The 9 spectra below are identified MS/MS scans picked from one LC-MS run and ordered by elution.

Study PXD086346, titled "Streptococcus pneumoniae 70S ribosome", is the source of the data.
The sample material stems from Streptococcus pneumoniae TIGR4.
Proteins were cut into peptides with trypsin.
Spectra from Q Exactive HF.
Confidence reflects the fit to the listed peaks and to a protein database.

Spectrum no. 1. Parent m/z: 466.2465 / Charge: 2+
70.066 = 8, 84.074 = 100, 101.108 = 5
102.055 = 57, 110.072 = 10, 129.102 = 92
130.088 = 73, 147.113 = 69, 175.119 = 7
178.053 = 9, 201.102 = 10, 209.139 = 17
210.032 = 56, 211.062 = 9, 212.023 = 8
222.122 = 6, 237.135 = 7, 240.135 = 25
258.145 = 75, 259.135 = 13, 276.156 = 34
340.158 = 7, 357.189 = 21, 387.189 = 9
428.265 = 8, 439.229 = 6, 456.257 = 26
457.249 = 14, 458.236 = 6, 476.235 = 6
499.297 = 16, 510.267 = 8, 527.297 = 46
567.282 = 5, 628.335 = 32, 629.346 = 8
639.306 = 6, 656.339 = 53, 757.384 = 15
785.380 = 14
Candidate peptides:
1. RAEVAEEK (99%)
Identified fragments: y1+ at 147.113, y2+ at 276.156, y4+ at 476.235, b3+ at 357.189, b4+ at 456.257, b5+ at 527.297, b6+ at 656.339, b7+ at 785.380, y1-H2O+ at 129.102, y1-NH3+ at 130.088, y2-H2O+ at 258.145, y3-H2O+ at 387.189, b3-NH3+ at 340.158, b4-NH3+ at 439.229, b5-NH3+ at 510.267, b6-NH3+ at 639.306, a4+ at 428.265, a5+ at 499.297, a7+ at 757.384, imm(K) at 101.108, imm(E) at 102.055

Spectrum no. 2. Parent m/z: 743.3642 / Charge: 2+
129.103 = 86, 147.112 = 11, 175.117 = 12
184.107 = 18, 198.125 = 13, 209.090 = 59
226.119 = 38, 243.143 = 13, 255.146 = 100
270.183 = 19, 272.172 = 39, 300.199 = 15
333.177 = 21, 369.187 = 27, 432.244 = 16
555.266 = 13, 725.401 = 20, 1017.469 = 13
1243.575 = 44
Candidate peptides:
1. NKPEEQAQEVADK (90%)
Identified fragments: y1+ at 147.112, y3+ at 333.177, y4+ at 432.244, y9+ at 1017.469, y11+ at 1243.575, b2+ at 243.143, y1-H2O+ at 129.103, b2-NH3+ at 226.119

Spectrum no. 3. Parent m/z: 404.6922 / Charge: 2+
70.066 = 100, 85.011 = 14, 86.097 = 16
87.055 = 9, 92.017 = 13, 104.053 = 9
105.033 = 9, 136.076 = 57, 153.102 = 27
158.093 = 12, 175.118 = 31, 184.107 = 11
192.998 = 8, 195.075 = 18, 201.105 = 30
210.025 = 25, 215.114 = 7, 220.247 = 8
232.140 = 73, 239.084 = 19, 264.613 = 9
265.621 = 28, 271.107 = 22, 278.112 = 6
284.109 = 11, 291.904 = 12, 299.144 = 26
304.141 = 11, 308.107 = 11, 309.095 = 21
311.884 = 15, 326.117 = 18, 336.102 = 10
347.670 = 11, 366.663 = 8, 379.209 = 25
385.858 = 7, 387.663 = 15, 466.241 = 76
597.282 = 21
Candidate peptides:
1. NPMSFGR (99%)
Identified fragments: y1+ at 175.118, y2+ at 232.140, y3+ at 379.209, y4+ at 466.241, y5+ at 597.282, y5++ at 299.144, y6++ at 347.670, y1-NH3+ at 158.093, y2-NH3+ at 215.114, b2-NH3+ at 195.075, b3-NH3+ at 326.117, a1+ at 87.055, a2+ at 184.107, imm(P) at 70.066, imm(M) at 104.053

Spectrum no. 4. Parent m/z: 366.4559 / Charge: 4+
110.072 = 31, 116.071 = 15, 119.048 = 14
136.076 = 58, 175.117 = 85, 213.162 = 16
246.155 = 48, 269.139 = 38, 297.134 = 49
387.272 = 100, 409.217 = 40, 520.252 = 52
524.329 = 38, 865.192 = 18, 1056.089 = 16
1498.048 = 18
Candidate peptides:
1. EKKNEIIAQYAR (90%)
Identified fragments: y1+ at 175.117, y2+ at 246.155, y3+ at 409.217, y4++ at 269.139, y4-NH3+ at 520.252, imm(Y) at 136.076

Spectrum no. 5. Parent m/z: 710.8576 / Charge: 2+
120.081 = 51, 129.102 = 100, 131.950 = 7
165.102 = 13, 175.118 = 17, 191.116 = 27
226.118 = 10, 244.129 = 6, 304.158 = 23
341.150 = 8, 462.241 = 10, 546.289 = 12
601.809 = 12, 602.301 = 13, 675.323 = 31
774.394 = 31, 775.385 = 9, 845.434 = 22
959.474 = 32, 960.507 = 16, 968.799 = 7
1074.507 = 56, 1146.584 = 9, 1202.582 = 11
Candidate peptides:
1. AFKDNAVELEER (99%)
Identified fragments: y1+ at 175.118, y2+ at 304.158, y4+ at 546.289, y5+ at 675.323, y6+ at 774.394, y7+ at 845.434, y8+ at 959.474, y9+ at 1074.507, y10+ at 1202.582, y10++ at 601.809, b4+ at 462.241, a2+ at 191.116, int KD at 244.129, imm(F) at 120.081

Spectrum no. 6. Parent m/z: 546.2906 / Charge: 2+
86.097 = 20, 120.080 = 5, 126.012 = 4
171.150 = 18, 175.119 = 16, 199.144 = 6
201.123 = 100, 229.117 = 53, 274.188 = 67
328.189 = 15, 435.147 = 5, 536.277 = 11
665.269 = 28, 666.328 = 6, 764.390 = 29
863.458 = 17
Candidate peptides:
1. DIVVEFDVR (99%)
Identified fragments: y1+ at 175.119, y2+ at 274.188, y4+ at 536.277, y6+ at 764.390, y7+ at 863.458, b2+ at 229.117, b3+ at 328.189, a2+ at 201.123, int VV-CO at 171.150, int VV at 199.144, imm(L/I) at 86.097, imm(F) at 120.080

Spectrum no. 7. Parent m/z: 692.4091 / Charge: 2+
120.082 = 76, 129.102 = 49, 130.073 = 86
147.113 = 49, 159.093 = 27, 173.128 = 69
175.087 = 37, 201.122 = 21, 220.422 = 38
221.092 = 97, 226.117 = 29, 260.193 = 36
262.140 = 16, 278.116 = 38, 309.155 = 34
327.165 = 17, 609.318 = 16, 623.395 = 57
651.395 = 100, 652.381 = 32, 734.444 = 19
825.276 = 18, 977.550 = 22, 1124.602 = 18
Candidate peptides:
1. RNLPGIPQTFLK (90%)
Identified fragments: y1+ at 147.113, y2+ at 260.193, b6+ at 651.395, b9+ at 977.550, b10+ at 1124.602, y1-H2O+ at 129.102, a6+ at 623.395, int PQT-H2O at 309.155, int PQT at 327.165, imm(F) at 120.082

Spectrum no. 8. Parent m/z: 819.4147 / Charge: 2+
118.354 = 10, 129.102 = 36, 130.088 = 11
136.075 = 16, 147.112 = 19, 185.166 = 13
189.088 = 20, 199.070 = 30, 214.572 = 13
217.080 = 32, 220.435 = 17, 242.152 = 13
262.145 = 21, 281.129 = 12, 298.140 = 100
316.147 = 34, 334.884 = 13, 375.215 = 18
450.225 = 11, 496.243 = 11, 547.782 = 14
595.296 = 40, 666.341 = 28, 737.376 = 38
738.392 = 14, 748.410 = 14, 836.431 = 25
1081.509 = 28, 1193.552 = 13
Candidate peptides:
1. DTVLQNMVAAGYIDK (90%)
Identified fragments: y1+ at 147.112, y6+ at 666.341, y7+ at 737.376, b2+ at 217.080, b3+ at 316.147, y1-H2O+ at 129.102, y1-NH3+ at 130.088, b2-H2O+ at 199.070, b3-H2O+ at 298.140, a2+ at 189.088, imm(Y) at 136.075

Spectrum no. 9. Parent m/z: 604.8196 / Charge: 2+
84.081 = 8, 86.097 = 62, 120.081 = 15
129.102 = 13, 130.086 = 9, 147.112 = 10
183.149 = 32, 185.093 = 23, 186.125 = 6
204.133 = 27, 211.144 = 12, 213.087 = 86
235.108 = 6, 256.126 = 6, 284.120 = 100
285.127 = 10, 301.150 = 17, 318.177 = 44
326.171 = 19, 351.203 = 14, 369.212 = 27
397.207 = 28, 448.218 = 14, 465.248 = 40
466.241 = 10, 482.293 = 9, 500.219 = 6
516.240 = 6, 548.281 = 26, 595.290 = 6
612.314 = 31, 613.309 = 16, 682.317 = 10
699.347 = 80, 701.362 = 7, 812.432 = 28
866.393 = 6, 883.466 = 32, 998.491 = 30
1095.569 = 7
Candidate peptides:
1. LPDALSFFNGK (99%)
Identified fragments: y1+ at 147.112, y2+ at 204.133, y3+ at 318.177, y4+ at 465.248, y5+ at 612.314, y6+ at 699.347, y7+ at 812.432, y8+ at 883.466, y9+ at 998.491, y10++ at 548.281, b2+ at 211.144, b3+ at 326.171, b4+ at 397.207, y1-H2O+ at 129.102, y1-NH3+ at 130.086, y2-H2O+ at 186.125, y3-NH3+ at 301.150, y4-NH3+ at 448.218, y5-NH3+ at 595.290, y6-NH3+ at 682.317, a2+ at 183.149, a4+ at 369.212, int PD-CO at 185.093, int PD at 213.087, int SF at 235.108, imm(K-NH3) at 84.081, imm(L/I) at 86.097, imm(F) at 120.081